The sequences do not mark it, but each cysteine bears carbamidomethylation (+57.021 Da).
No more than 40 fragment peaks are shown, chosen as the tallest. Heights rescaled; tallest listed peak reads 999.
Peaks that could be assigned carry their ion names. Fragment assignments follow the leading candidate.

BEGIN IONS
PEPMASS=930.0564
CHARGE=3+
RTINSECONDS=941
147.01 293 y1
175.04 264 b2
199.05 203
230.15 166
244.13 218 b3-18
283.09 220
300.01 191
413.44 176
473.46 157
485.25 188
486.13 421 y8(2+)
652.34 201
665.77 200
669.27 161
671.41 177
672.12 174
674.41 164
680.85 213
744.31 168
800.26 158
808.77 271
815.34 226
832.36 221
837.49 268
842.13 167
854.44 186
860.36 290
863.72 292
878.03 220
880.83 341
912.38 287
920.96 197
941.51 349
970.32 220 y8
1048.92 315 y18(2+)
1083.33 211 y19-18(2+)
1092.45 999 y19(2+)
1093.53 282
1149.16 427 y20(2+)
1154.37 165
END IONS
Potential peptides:
* SSSTELSSETESYADEDSQSSDYRK 90%
PTMs: none
Calculated monoisotopic mass: 2787.1479 Da
Matched intensity: 34%
Cleavages seen: 6 of 24
Protein's organism: Drosophila melanogaster
Observed mass: 2787.147 Da
Residues whose order the peaks leave open: S3-E5, S8-D17, S18-R24

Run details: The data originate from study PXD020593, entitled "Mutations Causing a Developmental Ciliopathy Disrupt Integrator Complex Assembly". Organisms in this study: Drosophila melanogaster and Homo sapiens. Sample conditions: strain: S2. Proteins were cut into peptides with trypsin. Measured on Orbitrap Fusion. Expect fragment mass errors of up to 0.5 m/z.